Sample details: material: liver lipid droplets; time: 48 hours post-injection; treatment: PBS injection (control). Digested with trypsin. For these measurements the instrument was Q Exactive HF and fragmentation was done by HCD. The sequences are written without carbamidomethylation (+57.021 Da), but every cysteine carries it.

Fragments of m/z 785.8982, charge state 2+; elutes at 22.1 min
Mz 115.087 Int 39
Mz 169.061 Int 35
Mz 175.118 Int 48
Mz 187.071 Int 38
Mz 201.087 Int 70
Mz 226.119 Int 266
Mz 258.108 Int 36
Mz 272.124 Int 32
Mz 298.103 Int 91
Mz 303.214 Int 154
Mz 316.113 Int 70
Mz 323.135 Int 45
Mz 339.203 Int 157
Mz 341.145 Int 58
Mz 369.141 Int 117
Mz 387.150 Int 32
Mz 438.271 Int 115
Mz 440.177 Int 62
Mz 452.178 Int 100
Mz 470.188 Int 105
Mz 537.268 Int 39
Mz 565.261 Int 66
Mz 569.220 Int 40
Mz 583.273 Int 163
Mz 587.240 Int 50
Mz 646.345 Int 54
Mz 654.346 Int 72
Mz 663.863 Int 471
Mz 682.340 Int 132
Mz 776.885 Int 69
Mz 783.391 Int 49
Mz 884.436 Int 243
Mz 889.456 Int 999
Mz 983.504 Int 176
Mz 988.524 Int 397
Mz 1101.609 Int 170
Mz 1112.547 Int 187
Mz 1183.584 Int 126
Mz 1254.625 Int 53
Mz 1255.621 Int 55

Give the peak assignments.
[(175.118, "y1"), (303.214, "y2"), (889.456, "y7"), (988.524, "y8"), (1101.609, "y9"), (663.863, "y11(2+)"), (470.188, "b4"), (583.273, "b5"), (682.340, "b6"), (452.178, "b4-H2O"), (565.261, "b5-H2O"), (776.885, "precursor-H2O(2+)"), (226.119, "int(PQ)"), (339.203, "int(PQI)"), (341.145, "int(DPQ)"), (438.271, "int(PQIV)")]

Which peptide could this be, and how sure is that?
EDPQIVPCTIDKR
Estimated confidence: 99%
Likely also present: EGEAAEVTESSGYLK, charge 2, m/z 785.37; its peaks: b2 187.071, b3 316.113, b4 387.150, y6 654.346, y7 783.391, y8 884.436, y9 983.504, y10 1112.547, y11 1183.584, y12 1254.625